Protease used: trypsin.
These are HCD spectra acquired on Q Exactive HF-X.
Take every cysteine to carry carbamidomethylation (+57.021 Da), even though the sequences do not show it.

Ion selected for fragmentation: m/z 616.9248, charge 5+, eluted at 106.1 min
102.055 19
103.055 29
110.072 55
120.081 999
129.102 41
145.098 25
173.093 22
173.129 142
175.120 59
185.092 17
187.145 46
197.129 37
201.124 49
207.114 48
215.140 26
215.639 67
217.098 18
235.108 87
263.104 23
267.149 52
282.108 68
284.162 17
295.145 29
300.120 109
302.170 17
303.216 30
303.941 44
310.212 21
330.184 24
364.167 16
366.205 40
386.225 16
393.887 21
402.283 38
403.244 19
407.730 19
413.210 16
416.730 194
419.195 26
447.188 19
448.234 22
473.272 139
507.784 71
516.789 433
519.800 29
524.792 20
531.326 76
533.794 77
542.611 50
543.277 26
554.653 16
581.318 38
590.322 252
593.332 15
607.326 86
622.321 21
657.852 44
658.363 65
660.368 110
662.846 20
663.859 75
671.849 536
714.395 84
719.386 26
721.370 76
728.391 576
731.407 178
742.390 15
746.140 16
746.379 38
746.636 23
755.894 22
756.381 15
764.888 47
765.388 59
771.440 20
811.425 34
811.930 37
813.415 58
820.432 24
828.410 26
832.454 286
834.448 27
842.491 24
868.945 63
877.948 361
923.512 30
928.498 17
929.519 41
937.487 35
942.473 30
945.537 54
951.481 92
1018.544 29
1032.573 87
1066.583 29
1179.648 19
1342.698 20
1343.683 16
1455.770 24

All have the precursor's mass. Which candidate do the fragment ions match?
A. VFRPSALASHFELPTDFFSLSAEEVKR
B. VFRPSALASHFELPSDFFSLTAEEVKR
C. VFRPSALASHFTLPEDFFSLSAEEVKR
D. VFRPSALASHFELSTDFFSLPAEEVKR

Answer: B
Ion matches (b and y): 25 for A, 37 for B, 19 for C and 24 for D.

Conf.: high
Marked peaks: 102.055 is imm(E) | 110.072 is imm(H) | 120.081 is imm(F) | 145.098 is int. TA-CO | 173.093 is int. TA | 173.129 is int. SL-CO | 175.120 is y1 | 185.092 is int. PS | 187.145 is int. LT-CO | 197.129 is int. LT-H2O | 201.124 is int. SL | 207.114 is int. FS-CO | 215.140 is int. LT | 217.098 is int. FS-H2O | 235.108 is int. FS | 263.104 is int. DF | 267.149 is int. FF-CO | 282.108 is int. PSD-H2O | 284.162 is int. SLT-H2O | 295.145 is int. FF | 300.120 is int. PSD | 302.170 is int. SLT | 303.216 is y2 | 366.205 is y6++ | 386.225 is b7++ | 393.887 is y10+++ | 402.283 is y3 | 403.244 is b3 | 407.730 is y7-H2O++ | 416.730 is y7++ | 447.188 is int. PSDF | 448.234 is b12+++ | 473.272 is y8++ | 507.784 is y9-H2O++ | 516.789 is y9++ | 524.792 is b10-H2O++ | 531.326 is y4 | 533.794 is b10++ | 542.611 is y14+++ | 581.318 is y10-H2O++ | 590.322 is y10++ | 607.326 is b11++ | 658.363 is b6 | 660.368 is y5 | 662.846 is b12-H2O++ | 663.859 is y11++ | 671.849 is b12++ | 719.386 is b13-H2O++ | 721.370 is y12++ | 728.391 is b13++ | 731.407 is y6 | 756.381 is y13-NH3++ | 764.888 is y13++ | 765.388 is y13++ 13C | 811.425 is b15-H2O++ | 811.930 is b15-NH3++ | 813.415 is y14++ | 820.432 is b15++ | 832.454 is y7 | 842.491 is b8 | 868.945 is b16-H2O++ | 877.948 is b16++ | 928.498 is y8-NH3 | 929.519 is b9 | 942.473 is b17-H2O++ | 945.537 is y8 | 951.481 is b17++ | 1032.573 is y9 | 1066.583 is b10 | 1179.648 is y10 | 1342.698 is b12 | 1455.770 is b13